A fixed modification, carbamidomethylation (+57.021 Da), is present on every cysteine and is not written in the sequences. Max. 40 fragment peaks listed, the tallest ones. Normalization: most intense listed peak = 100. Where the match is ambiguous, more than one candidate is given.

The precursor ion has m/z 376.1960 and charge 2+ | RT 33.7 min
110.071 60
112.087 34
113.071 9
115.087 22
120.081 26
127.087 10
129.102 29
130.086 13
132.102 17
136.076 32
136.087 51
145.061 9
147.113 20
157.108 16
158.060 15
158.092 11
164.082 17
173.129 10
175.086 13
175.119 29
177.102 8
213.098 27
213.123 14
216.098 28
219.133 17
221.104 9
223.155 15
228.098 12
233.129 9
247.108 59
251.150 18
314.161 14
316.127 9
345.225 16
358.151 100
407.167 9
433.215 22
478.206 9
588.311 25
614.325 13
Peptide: [+26.0157]-HGADAVR - likely
Precursor neutral mass: 750.377 Da
Interpreted peaks:
110.071 60 Imm-H
112.087 34 Imm-R-NH3
113.071 9 ?
115.087 22 ?
120.081 26 ?
127.087 10 ?
129.102 29 ?
130.086 13 ?
132.102 17 ?
136.076 32 ?
136.087 51 a(1)
145.061 9 ?
147.113 20 ?
157.108 16 y(1)-H2O
158.060 15 ?
158.092 11 y(1)-NH3
164.082 17 b(1)
173.129 10 ?
175.086 13 ?
175.119 29 y(1)
177.102 8 ?
213.098 27 ?
213.123 14 ?
216.098 28 ?
219.133 17 ?
221.104 9 b(2)
223.155 15 ?
228.098 12 ?
233.129 9 ?
247.108 59 ?
251.150 18 ?
314.161 14 ?
316.127 9 ?
345.225 16 y(3)
358.151 100 ?
407.167 9 b(4)
433.215 22 ?
478.206 9 b(5)
588.311 25 y(6)
614.325 13 ?

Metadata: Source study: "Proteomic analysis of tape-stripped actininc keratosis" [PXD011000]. Source organism: Homo sapiens. Experimental condition: material: skin stratum corneum (tape strip); clinical group: normal skin. The peptides result from digestion with trypsin. Fragment spectra were generated by HCD and measured on Q Exactive.